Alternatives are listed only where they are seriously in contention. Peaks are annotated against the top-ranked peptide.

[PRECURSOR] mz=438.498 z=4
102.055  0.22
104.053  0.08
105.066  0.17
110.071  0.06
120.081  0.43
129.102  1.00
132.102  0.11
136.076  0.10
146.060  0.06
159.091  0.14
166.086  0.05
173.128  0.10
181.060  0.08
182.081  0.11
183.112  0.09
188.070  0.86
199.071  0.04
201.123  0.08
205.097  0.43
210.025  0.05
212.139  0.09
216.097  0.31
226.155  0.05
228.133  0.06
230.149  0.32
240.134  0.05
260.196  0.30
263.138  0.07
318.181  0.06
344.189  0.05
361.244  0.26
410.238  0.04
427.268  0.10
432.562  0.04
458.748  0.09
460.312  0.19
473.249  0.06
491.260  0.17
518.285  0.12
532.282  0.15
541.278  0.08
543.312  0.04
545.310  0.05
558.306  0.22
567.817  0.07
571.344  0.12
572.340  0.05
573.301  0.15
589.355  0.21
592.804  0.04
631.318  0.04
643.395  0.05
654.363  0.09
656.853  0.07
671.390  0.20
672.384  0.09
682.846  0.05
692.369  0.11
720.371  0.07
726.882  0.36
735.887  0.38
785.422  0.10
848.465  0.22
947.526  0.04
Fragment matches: {"imm. E": 102.055, "imm. F": 120.081, "y1": 132.102, "b2-NH3": 199.071, "b2": 216.097, "y2": 260.196, "b3": 344.189, "y3": 361.244, "b8++": 458.748, "y4": 460.312, "b4-H2O": 473.249, "b4": 491.260, "y9++": 518.285, "b9++": 532.282, "y5-H2O": 571.344, "b10-NH3++": 573.301, "y5": 589.355, "y6-NH3": 671.390}
Best hit: SQKFPKAEFVEVTKL
Certainty: 0.99
Competing matches: none close
Molecular formula: C82H131N19O23
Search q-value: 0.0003
Source protein: Albumin (ALB, P02769)
Position in protein: 243-257
Protein's organism: Bos taurus
Observed mass: 1749.963 Da
Order taken from the database: S1-Q2, P5-K6, A7-E8

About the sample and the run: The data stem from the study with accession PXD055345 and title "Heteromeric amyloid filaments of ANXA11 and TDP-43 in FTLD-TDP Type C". Sample source (organism): Homo sapiens. Sample conditions: material: prefrontal cortex, sarkosyl-insoluble filament extract; clinical group: FTLD-TDP type C; extract: sarkosyl-insoluble, chymotrypsin digest; fraction: 1. Protease: chymotrypsin. MS/MS on Q Exactive Plus, fragmentation by HCD.